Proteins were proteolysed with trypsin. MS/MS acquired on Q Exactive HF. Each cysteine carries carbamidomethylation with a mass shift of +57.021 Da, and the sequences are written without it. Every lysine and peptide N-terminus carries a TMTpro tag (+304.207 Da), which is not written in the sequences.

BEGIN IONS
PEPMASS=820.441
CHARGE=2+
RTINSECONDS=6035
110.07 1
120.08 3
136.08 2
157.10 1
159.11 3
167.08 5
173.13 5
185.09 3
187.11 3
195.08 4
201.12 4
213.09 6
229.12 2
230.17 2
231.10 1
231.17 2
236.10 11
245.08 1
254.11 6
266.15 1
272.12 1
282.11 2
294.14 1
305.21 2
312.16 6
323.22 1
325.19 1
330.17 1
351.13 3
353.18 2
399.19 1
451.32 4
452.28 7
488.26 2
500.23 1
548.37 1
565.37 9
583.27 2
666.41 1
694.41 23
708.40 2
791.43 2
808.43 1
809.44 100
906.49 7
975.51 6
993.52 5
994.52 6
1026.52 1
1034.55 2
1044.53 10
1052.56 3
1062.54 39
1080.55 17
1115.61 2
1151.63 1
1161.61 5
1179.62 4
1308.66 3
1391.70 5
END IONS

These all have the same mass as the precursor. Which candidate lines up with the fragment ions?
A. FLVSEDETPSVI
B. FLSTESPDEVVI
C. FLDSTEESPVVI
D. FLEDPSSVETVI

The answer is FLEDPSSVETVI, option D.

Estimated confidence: near certain
Explained peaks: 120.08 imm(F), 157.10 int. PS-CO, 159.11 int. SV-CO, 167.08 int. PS-H2O, 173.13 int. TV-CO, 185.09 int. PS, 187.11 int. SV, 201.12 int. TV, 213.09 int. DP, 229.12 int. VE, 231.10 int. ET, 231.17 y(2), 245.08 int. ED, 254.11 int. PSS-H2O, 272.12 int. PSS, 305.21 intact tag, 312.16 int. VET-H2O, 330.17 int. VET, 452.28 b(1), 500.23 int. PSSVE, 565.37 b(2), 666.41 a(3), 694.41 b(3), 791.43 b(4)-H2O, 809.44 b(4), 906.49 b(5), 975.51 b(6)-H2O, 993.52 b(6), 994.52 b(6) iso1, 1052.56 a(7), 1062.54 b(7)-H2O, 1080.55 b(7), 1151.63 a(8), 1161.61 b(8)-H2O, 1179.62 b(8), 1308.66 b(9), 1391.70 b(10)-H2O